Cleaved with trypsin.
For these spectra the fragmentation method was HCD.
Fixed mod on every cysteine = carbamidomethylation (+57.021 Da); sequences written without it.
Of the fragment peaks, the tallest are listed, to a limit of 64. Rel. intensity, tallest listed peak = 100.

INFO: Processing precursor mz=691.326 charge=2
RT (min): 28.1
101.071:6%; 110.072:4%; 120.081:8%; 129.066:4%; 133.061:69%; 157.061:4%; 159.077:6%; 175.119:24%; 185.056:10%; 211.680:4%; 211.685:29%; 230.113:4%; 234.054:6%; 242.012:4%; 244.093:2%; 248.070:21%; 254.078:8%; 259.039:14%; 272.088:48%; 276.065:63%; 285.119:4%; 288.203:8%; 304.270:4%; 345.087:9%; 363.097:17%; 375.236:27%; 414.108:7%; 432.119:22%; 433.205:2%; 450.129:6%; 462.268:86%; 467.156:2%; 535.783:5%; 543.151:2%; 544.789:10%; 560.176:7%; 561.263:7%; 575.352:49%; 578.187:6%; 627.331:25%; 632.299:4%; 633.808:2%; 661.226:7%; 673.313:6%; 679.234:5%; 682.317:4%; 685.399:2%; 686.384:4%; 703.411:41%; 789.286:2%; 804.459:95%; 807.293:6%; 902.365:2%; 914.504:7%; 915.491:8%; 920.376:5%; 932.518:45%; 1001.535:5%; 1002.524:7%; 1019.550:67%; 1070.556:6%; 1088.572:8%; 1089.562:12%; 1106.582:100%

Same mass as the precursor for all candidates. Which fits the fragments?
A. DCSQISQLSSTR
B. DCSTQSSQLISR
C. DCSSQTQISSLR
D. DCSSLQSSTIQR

Option C, DCSSQTQISSLR.

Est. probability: 99%
Ions assigned:
101.071 immonium Q
175.119 y1
230.113 internal QT
248.070 a2
276.065 b2
288.203 y2
345.087 b3-H2O
363.097 b3
375.236 y3
432.119 b4-H2O
450.129 b4
462.268 y4
544.789 y10-H2O(2+)
560.176 b5-H2O
575.352 y5
578.187 b5
633.808 y11(2+)
661.226 b6-H2O
679.234 b6
682.317 prec-H2O(2+)
685.399 y6-H2O
686.384 y6-NH3
703.411 y6
789.286 b7-H2O
804.459 y7
807.293 b7
902.365 b8-H2O
914.504 y8-H2O
915.491 y8-NH3
920.376 b8
932.518 y8
1001.535 y9-H2O
1002.524 y9-NH3
1019.550 y9
1088.572 y10-H2O
1089.562 y10-NH3
1106.582 y10